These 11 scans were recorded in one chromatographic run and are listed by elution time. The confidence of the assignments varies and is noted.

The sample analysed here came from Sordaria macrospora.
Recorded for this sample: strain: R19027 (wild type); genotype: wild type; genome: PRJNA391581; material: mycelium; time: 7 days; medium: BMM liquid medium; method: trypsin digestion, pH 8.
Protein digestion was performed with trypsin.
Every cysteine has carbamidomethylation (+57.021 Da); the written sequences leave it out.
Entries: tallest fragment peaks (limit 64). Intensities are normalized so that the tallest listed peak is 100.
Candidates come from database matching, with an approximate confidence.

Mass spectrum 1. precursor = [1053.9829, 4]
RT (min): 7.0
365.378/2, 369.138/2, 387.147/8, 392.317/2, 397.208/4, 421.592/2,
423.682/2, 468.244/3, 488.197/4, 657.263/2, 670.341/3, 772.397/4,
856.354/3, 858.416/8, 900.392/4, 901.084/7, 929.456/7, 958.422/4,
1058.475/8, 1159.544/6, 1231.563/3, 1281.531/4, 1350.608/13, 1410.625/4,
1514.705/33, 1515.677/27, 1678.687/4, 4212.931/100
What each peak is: none made
Best match: none found
Precursor neutral mass: 4211.902 Da

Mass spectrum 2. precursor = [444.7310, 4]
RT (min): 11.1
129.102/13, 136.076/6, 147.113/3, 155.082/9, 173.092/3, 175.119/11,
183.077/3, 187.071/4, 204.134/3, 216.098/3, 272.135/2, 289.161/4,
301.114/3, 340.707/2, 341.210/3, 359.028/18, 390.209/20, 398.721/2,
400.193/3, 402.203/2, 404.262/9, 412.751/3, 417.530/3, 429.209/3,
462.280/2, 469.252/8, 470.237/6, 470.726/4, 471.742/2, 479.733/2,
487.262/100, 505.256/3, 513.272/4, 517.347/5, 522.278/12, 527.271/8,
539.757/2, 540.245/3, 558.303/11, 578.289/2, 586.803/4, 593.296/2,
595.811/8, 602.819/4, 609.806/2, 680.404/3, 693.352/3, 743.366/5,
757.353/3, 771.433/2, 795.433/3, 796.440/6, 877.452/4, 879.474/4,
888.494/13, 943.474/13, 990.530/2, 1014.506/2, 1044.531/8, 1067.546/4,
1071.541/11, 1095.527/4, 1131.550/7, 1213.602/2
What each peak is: none made
Best match: no peptide assigned
Precursor neutral mass: 1774.895 Da

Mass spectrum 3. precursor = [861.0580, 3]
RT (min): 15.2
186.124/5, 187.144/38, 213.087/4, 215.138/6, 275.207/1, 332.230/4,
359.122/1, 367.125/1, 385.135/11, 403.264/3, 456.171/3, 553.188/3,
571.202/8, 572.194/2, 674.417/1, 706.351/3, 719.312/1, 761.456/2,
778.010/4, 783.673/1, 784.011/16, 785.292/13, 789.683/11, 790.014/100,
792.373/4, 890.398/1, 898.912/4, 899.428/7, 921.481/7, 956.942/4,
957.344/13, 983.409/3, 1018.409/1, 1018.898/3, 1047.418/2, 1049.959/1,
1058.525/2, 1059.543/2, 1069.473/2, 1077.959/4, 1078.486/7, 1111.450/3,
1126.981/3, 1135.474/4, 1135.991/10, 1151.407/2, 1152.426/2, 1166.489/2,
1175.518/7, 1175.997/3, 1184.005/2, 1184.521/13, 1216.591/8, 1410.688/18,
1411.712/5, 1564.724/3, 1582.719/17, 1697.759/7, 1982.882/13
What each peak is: none made
Best match: no peptide assigned
Precursor neutral mass: 2580.152 Da

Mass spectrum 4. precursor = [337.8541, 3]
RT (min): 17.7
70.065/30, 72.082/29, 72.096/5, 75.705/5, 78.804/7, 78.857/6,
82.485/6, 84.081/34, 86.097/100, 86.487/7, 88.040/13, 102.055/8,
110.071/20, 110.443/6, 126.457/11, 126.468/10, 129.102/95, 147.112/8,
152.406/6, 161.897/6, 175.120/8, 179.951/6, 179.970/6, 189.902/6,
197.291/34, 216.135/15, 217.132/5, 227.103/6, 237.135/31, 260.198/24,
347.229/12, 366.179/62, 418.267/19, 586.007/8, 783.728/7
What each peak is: none made
Best match: not identified
Precursor neutral mass: 1010.540 Da

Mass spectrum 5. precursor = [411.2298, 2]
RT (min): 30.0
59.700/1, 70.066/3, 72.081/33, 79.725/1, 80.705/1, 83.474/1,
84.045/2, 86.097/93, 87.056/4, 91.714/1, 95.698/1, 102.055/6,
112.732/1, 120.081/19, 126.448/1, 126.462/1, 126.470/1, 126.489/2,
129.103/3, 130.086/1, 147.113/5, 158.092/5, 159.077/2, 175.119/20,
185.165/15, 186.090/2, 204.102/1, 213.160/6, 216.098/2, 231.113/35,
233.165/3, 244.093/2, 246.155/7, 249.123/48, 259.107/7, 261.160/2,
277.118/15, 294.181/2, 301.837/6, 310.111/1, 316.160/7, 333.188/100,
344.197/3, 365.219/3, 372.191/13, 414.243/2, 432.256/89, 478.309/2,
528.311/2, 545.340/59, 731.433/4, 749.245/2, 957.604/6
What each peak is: none made
Best match: unidentified
Precursor neutral mass: 820.445 Da

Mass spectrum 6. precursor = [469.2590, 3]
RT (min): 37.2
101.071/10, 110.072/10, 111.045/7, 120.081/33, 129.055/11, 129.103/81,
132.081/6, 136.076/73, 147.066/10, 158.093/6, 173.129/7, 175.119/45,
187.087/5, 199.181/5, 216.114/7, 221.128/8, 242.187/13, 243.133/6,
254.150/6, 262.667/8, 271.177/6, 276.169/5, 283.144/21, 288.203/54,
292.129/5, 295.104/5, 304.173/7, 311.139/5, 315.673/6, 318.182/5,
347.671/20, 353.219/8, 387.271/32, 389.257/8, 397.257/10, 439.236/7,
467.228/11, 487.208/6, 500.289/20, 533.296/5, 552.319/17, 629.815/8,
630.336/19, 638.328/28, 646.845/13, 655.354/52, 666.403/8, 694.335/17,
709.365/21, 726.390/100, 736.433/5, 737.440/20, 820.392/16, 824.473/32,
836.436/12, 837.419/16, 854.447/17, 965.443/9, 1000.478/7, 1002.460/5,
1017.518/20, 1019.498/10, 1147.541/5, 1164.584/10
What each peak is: none made
Best match: unknown
Precursor neutral mass: 1404.755 Da

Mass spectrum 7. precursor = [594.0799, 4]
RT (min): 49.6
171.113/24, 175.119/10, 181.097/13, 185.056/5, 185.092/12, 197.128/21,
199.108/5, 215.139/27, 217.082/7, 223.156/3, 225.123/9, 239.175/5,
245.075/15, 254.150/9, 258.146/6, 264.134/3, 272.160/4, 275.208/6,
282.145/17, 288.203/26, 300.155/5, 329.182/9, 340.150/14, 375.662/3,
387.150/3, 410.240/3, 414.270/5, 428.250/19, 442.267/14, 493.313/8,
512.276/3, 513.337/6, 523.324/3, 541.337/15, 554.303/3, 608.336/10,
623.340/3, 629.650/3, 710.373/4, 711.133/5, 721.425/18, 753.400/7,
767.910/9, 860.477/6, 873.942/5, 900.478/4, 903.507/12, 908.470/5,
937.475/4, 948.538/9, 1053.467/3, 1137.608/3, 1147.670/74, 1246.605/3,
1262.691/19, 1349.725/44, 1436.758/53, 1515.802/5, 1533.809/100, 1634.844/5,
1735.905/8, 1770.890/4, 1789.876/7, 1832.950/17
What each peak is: none made
Best match: not identified
Precursor neutral mass: 2372.290 Da

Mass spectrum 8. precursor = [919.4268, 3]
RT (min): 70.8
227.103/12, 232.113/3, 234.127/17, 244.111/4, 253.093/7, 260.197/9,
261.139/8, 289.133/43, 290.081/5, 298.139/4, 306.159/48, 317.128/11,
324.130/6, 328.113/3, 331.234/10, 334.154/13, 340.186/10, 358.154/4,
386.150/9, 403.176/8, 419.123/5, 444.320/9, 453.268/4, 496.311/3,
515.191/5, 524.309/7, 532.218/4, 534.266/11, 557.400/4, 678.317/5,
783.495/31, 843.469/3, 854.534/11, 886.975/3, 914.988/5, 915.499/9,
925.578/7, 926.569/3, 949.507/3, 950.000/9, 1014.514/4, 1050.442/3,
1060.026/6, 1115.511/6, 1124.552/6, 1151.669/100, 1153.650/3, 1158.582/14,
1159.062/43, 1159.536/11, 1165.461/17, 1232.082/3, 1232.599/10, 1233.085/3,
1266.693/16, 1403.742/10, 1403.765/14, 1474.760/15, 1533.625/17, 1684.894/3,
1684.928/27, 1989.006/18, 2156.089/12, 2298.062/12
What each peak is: none made
Best match: none found
Precursor neutral mass: 2755.259 Da

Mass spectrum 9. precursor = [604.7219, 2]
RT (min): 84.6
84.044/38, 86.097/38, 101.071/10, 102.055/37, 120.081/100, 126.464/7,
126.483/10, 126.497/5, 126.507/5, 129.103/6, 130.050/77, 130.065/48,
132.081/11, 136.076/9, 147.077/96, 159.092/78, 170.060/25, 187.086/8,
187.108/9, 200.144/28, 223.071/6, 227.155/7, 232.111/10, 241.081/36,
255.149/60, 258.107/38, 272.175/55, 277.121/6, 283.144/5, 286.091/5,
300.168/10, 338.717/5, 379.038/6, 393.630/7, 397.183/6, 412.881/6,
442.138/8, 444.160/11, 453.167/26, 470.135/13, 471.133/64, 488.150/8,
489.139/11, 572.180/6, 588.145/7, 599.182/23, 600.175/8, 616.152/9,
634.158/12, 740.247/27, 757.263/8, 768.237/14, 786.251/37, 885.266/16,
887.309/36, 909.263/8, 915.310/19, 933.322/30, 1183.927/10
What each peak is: none made
Best match: unknown
Precursor neutral mass: 1207.429 Da

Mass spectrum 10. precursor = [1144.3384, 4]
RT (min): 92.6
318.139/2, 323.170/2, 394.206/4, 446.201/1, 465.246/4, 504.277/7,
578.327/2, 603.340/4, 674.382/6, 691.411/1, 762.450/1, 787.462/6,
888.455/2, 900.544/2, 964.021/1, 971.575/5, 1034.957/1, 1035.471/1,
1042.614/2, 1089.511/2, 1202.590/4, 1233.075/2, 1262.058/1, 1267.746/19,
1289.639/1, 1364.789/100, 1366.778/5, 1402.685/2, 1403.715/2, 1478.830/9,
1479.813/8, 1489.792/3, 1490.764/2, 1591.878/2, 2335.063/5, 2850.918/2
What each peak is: none made
Best match: not identified
Precursor neutral mass: 4573.324 Da

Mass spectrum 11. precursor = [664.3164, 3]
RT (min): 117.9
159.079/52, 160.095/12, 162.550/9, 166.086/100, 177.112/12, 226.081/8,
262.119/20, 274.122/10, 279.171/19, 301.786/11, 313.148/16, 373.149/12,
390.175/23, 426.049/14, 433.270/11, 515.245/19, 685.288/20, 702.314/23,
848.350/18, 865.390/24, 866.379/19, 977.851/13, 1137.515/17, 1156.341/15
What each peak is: none made
Best match: not identified
Precursor neutral mass: 1989.927 Da